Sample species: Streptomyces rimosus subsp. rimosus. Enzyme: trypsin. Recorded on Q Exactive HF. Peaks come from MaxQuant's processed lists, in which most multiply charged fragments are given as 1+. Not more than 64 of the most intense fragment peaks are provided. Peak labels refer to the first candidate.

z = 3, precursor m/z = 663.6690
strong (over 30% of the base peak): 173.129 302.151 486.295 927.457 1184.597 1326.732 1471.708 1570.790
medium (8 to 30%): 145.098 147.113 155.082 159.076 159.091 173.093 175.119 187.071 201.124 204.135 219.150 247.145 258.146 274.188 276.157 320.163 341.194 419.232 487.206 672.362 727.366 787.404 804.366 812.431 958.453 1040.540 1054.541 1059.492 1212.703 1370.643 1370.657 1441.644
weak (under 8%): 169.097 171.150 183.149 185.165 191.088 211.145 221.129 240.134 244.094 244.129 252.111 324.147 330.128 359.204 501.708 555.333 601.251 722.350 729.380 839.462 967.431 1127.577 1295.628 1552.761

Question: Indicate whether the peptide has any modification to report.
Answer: No, there is none to report.

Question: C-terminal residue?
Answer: Lysine (K).

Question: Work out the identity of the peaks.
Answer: y1 at 147.11 | y2 at 204.14 | y3 at 341.19 | y5 at 555.33 | y7 at 812.43 | y8 at 927.46 | y9 at 1040.54 | y10 at 1127.58 | y11 at 1184.60 | y13 at 1370.66 | y14 at 1471.71 | y15 at 1570.79 | b2 at 173.09 | b3 at 320.16 | b4 at 419.23 | y12-H2O at 1295.63 | y15-H2O at 1552.76 | b2-H2O at 155.08 | b3-H2O at 302.15 | b8-H2O at 787.40 | a2 at 145.10 | internal VTG-H2O at 240.13 | internal GEG at 244.09 | internal VTG at 258.15

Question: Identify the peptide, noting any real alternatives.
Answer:
1. ATFVVTGEGSLDEQTLHGK - 99%